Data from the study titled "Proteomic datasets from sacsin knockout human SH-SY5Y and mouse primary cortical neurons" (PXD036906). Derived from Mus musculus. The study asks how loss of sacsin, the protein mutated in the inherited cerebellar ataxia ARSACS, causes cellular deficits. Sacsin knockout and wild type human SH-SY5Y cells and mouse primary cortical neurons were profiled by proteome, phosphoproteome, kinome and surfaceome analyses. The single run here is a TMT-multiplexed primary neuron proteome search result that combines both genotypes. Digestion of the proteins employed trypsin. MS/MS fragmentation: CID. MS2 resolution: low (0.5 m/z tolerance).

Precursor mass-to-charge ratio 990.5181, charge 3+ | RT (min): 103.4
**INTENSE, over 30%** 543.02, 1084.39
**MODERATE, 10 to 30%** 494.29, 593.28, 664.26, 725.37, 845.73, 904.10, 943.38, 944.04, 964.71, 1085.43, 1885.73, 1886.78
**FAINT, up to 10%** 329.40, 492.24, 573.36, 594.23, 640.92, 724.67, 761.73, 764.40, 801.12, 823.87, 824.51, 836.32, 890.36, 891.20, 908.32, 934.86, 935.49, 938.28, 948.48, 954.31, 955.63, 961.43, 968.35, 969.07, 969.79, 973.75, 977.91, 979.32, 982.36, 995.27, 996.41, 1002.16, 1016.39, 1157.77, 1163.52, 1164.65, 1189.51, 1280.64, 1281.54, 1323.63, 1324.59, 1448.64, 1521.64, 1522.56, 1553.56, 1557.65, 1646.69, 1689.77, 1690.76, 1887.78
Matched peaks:
y5	593.28
y6	664.26
y8	890.36
y9(2+)	494.29
y10	1084.39
y10(2+)	543.02
y12	1280.64
y12(2+)	640.92
y14	1448.64
y14(2+)	725.37
y16	1646.69
y16(2+)	823.87
y17(2+)	904.10
y20(2+)	1016.39
b5	764.40
b7	938.28
b10	1163.52
b11	1323.63
b13	1521.64
b15	1689.77
b15(2+)	845.73
b17	1885.73
b17(2+)	943.38
b22(2+)	1189.51
b15-H2O(2+)	836.32
y5 isotope	594.23
y8 isotope	891.20
y10 isotope	1085.43
y12 isotope	1281.54
b13 isotope	1522.56
b15 isotope	1690.76
b17 isotope	1886.78
Peptide: [+229.1629]-VPPLQSSGPAC[+57.0215]PTPAPVPPPEAPSSFR
ID confidence: confident
Calculated monoisotopic mass: 2968.5320 Da; Explained intensity: 72%; Residues the ladder does not order: V1-Q5, G8-A10, P12-T13, P14-A15, P16-V17, P20-E21, P23-R27